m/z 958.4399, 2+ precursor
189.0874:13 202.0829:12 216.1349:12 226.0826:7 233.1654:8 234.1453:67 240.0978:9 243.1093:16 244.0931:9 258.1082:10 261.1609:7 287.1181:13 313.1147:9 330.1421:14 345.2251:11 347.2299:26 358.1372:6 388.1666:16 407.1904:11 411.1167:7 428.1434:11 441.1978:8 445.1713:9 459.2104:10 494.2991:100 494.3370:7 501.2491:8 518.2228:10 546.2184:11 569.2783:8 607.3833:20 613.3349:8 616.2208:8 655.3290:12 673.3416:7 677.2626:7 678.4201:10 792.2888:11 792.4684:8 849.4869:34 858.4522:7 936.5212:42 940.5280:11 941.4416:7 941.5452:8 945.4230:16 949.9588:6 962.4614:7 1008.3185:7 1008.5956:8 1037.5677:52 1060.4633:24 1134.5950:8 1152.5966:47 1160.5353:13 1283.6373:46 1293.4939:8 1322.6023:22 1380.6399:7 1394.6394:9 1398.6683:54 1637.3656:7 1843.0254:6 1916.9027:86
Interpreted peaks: {"b2": 189.0874, "internal SN": 202.0829, "y2-H2O": 216.1349, "internal IF-CO": 233.1654, "y2": 234.1453, "internal NQ": 243.1093, "internal QD": 244.0931, "b3-H2O": 258.1082, "internal IF": 261.1609, "internal SNQ": 330.1421, "y3": 347.2299, "internal NQD": 358.1372, "internal SNQD": 445.1713, "y4": 494.2991, "b5": 518.2228, "y5": 607.3833, "b6-NH3": 616.2208, "y6": 678.4201, "y7": 792.4684, "y8": 849.4869, "y9": 936.5212, "y10": 1037.5677, "y11-H2O": 1134.5950, "y11": 1152.5966, "y12": 1283.6373, "y13-H2O": 1380.6399, "y13": 1398.6683}
Candidates:
1. STSNQDMDTSGNAIFLSK | almost certain
Modifications: none
Chemical formula: C78H126N22O32S
Theoretical neutral mass: 1914.8629 Da
Precursor error: +1.2 ppm
Intensity explained: 60%
Bond coverage: 13 of 17
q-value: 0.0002
Protein match: Arrestin-related trafficking adapter 5 (ART5, P53244)
Species: Saccharomyces cerevisiae
Observed mass: 1914.865 Da
Residues the ladder does not order: S1-T2, S3-Q5, S17-K18

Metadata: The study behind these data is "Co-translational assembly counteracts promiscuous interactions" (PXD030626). Sampled organism(s): Saccharomyces cerevisiae. The sample: material: affinity pull-down eluate. Protein digestion was performed with trypsin. Data acquired on Orbitrap Fusion Lumos. The peak lists were processed by MaxQuant, which moves fragments of known charge to their 1+ m/z.